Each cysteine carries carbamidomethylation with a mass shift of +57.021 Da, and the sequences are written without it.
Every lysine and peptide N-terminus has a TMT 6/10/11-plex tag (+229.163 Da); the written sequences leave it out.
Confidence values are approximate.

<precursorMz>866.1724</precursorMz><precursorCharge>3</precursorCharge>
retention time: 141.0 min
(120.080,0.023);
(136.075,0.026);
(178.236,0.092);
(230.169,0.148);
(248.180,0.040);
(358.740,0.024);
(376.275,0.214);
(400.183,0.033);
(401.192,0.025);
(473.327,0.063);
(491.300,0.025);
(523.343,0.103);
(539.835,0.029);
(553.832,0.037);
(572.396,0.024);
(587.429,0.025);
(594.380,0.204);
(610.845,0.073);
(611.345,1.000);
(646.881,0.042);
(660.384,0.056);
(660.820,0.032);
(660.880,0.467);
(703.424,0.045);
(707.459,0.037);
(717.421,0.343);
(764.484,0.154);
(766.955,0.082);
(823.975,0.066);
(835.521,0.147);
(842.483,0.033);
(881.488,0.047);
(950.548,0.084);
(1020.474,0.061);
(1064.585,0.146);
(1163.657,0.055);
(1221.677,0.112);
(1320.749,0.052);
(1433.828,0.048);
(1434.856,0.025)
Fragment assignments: y1 at 376.275, y2 at 523.343, y3 at 594.380, y4 at 707.459, y5 at 764.484, y6 at 835.521, y7 at 950.548, y8 at 1064.585, y9 at 1163.657, b1 at 587.429, b2++ at 358.740, b6++ at 553.832, b7 at 1221.677, b7++ at 611.345, b8 at 1320.749, b8++ at 660.880, b9 at 1433.828, b9++ at 717.421, b10++ at 766.955, b11++ at 823.975, b12++ at 881.488, internal VNN[+0.9840]A at 400.183, imm. F at 120.080, imm. Y at 136.075, tag ion at 230.169
Candidate: KEYGGLDVLVNN[+0.9840]AGIAFK
P(correct): 99%
Could also be: none close
Modified residues: deamidation on N12
Backbone bonds with an ion: 14 of 17
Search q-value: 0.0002
Precursor neutral mass: 2595.495 Da
Stretches of unproven order: Y3-L6

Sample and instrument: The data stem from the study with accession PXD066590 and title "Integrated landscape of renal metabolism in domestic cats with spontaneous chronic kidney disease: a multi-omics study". Sample species: Felis catus. Recorded for this sample: material: kidney cortex. Cleaved with trypsin. Acquisition instrument: Orbitrap Fusion Lumos.